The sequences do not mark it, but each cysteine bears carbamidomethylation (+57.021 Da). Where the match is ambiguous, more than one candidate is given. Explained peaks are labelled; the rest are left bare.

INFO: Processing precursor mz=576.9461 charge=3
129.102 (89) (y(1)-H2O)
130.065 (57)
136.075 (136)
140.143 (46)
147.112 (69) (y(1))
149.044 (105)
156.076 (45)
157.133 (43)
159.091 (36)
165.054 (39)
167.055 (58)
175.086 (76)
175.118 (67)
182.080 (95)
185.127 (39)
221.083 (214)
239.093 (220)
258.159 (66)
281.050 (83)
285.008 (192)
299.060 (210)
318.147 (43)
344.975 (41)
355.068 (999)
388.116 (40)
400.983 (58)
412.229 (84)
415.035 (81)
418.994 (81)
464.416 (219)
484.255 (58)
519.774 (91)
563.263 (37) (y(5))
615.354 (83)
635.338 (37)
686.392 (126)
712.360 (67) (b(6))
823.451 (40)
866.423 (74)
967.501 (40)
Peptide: RPEVTEPEEVASEEK (0.60); or anything else (0.40)

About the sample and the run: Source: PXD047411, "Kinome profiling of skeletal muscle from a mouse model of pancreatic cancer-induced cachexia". The sample was obtained from Mus musculus. Recorded for this sample: strain: C57BL/6J; material: quadriceps muscle; extract: multiplexed kinase inhibitor bead enrichment. enzyme=trypsin. Instrument: Q Exactive HF, HCD.